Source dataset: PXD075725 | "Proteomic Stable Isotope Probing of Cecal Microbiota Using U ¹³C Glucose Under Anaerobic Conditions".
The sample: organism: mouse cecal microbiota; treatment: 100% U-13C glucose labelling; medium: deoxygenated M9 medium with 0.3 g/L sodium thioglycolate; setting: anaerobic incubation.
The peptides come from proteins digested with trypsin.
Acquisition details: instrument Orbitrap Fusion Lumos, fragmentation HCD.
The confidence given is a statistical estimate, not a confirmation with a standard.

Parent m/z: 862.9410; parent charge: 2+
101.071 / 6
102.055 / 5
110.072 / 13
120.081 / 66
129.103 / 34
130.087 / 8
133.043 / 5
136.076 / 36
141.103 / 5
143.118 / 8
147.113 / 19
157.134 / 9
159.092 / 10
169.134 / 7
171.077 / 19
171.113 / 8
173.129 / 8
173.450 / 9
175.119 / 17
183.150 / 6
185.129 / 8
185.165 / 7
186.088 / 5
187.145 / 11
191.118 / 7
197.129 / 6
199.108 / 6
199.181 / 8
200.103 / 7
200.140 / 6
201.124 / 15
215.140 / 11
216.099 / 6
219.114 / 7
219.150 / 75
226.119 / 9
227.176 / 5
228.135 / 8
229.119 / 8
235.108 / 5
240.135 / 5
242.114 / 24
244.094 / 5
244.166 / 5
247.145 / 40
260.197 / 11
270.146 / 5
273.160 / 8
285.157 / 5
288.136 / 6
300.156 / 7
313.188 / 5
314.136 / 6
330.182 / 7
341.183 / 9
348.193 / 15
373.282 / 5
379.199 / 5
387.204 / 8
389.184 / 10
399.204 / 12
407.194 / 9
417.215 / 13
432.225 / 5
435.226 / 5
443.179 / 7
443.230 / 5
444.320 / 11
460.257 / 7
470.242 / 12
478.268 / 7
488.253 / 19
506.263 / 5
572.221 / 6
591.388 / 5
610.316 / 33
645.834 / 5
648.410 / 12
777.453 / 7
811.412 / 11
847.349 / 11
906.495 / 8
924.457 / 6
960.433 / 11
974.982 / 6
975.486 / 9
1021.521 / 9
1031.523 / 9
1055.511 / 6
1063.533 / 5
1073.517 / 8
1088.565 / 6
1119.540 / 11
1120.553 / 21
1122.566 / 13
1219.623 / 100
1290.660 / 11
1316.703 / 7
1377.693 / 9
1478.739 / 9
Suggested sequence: FVTSAPTDEEGFALLK (confidence 99%)
PTMs: none
Chemical formula: C79H121N17O26
Monoisotopic mass: 1723.8669 Da
Intensity explained: 57%
Backbone bonds with an ion: 14 of 15
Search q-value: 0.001
Neutral mass: 1723.867 Da
Cleavage: one end was not made by the enzyme
Stretches of unproven order: F1-V2
Fragment matches: [(147.113, "y1"), (260.197, "y2"), (373.282, "y3"), (444.320, "y4"), (591.388, "y5"), (648.410, "y6"), (777.453, "y7"), (906.495, "y8"), (1021.521, "y9"), (1122.566, "y10"), (1219.623, "y11"), (610.316, "y11^2"), (1290.660, "y12"), (645.834, "y12^2"), (1377.693, "y13"), (1478.739, "y14"), (247.145, "b2"), (348.193, "b3"), (435.226, "b4"), (506.263, "b5"), (129.103, "y1-H2O"), (130.087, "y1-NH3"), (330.182, "b3-H2O"), (417.215, "b4-H2O"), (488.253, "b5-H2O"), (219.150, "a2"), (478.268, "a5"), (157.134, "int. AL-CO"), (171.113, "int. PT-CO"), (173.129, "int. VT-CO"), (185.129, "int. AL"), (191.118, "int. FA-CO"), (199.108, "int. PT"), (199.181, "int. LL-CO"), (201.124, "int. VT"), (219.114, "int. FA"), (227.176, "int. LL"), (270.146, "int. APT"), (314.136, "int. PTD"), (443.179, "int. PTDE"), (572.221, "int. PTDEE"), (102.055, "immonium E"), (120.081, "immonium F")]